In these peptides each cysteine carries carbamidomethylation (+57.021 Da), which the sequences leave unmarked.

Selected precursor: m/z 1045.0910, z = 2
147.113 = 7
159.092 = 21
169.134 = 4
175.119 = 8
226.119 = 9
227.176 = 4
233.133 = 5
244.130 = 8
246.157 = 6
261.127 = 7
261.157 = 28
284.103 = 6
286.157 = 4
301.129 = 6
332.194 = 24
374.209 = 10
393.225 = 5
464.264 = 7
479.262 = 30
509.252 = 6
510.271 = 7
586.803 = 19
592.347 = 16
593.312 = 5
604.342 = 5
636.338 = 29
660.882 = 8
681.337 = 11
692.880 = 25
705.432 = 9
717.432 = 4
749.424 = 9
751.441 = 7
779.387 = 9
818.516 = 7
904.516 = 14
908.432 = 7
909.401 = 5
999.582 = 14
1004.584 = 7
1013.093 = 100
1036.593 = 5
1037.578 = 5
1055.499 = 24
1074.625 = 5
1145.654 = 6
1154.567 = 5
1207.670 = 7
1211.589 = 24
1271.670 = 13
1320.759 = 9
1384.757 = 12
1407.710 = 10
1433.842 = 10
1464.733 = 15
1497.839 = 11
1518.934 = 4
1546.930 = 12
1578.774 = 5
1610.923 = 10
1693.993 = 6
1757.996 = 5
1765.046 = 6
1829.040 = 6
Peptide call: M[+15.9949]LLVDELRDAVLLLFANK
P(correct): 0.99
Chemical formula: C95H161N23O27S | Monoisotopic mass: 2088.1653 Da | Explained intensity: 60% | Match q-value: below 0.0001
Fragment annotation: 1013.09 prec-CH4SO^2+ | 479.26 y4 | 636.34 b11^2+ | 261.16 y2 | 692.88 b12^2+ | 332.19 y3 | 586.80 b10^2+ | 592.35 y5 | 1271.67 b11 | 1546.93 b14-CH4SO | 1384.76 b12 | 1497.84 b13 | 1610.92 b14 | 1433.84 b13-CH4SO | 374.21 b3 | 1320.76 b12-CH4SO | 749.42 b13^2+ | 705.43 y6 | 244.13 y2-NH3 | 147.11 y1 | 1207.67 b11-CH4SO | 261.13 b2 | 818.52 y7 | 751.44 y13^2+ | 1693.99 b15-CH4SO | 1829.04 b16 | 233.13 a2 | 1758.00 b15 | 227.18 internal LL

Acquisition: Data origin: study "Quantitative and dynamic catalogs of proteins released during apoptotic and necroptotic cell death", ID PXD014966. Species sampled: Homo sapiens. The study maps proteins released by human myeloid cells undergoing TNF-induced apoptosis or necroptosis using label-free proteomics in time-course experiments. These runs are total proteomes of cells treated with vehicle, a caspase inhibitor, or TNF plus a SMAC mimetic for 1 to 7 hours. Sample details: time: 1 h; method: label-free. Digested with trypsin. Fragmentation type: HCD.